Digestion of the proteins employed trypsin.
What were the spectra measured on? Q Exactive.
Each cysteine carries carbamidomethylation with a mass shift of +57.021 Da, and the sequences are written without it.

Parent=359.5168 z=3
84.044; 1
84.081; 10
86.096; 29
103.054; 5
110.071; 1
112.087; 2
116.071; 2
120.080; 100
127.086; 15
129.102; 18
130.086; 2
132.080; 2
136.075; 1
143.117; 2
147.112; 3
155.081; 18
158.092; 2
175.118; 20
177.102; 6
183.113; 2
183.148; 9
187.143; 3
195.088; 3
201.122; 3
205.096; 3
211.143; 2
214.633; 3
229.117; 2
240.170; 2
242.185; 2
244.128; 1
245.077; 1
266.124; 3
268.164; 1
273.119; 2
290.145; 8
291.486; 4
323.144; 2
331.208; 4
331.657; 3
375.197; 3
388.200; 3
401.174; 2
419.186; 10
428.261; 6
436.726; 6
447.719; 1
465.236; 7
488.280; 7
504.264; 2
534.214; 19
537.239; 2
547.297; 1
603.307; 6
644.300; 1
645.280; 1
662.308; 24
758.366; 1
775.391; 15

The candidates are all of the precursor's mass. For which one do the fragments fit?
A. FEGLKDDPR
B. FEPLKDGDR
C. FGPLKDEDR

C fits best. In terms of matched b and y ions, the counts are 2 for A, 3 for B and 11 for C.

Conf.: 99%
Explained peaks:
y1+	175.12
y2+	290.15
y3+	419.19
y4+	534.21
y5+	662.31
y5++	331.66
y6+	775.39
y6++	388.20
y7++	436.73
y7+++	291.49
y8++	465.24
b2+	205.10
y1-NH3+	158.09
y2-NH3+	273.12
y3-H2O+	401.17
y5-H2O+	644.30
y5-NH3+	645.28
y5-NH3++	323.14
y6-NH3+	758.37
a2+	177.10
internal GP-CO	127.09
internal GP	155.08
internal PL-CO	183.15
internal PL	211.14
internal LK	242.19
internal KD	244.13
internal DE	245.08
internal GPL	268.16
immonium E-H2O	84.04
immonium K-NH3	84.08
immonium L/I	86.10
immonium R-NH3	112.09
immonium F	120.08